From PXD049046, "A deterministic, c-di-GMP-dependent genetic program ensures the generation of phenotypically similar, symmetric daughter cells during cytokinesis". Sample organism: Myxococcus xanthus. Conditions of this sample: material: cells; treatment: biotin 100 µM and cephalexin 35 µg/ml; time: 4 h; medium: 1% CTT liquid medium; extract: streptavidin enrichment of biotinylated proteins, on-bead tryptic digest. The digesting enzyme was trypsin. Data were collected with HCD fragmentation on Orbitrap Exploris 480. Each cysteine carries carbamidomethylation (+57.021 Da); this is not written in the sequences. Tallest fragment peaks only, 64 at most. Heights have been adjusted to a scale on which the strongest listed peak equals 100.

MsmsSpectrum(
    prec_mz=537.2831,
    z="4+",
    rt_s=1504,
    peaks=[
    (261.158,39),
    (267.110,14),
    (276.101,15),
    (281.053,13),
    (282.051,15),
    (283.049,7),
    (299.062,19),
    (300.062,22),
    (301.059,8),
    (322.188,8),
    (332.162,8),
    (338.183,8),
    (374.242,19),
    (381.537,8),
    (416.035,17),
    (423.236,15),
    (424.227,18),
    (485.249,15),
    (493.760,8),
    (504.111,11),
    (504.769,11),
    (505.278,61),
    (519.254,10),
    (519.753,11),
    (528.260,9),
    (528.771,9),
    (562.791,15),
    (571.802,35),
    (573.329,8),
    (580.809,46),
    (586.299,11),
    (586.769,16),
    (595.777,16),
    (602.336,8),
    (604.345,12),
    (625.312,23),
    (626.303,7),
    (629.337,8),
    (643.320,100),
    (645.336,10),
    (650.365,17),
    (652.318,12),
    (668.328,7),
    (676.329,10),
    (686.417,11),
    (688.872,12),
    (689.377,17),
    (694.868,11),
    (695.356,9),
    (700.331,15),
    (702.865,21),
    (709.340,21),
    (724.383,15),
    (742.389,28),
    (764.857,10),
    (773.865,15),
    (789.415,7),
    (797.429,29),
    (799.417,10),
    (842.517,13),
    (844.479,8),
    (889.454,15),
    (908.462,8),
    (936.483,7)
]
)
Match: PVEKPGHQVTSPFVGTFYR [highly likely]
Mass error: +1.2 ppm | Measured neutral mass: 2145.103 Da
Matched peaks: {"338.183": "y2", "485.249": "y3", "586.299": "y4", "643.320": "y5", "742.389": "y6", "889.454": "y7", "493.760": "y8^2", "580.809": "b11^2", "629.337": "b12^2", "702.865": "b13^2", "625.312": "y5-H2O", "626.303": "y5-NH3", "724.383": "y6-H2O", "528.771": "b10-NH3^2", "571.802": "b11-H2O^2", "332.162": "internal SPF"}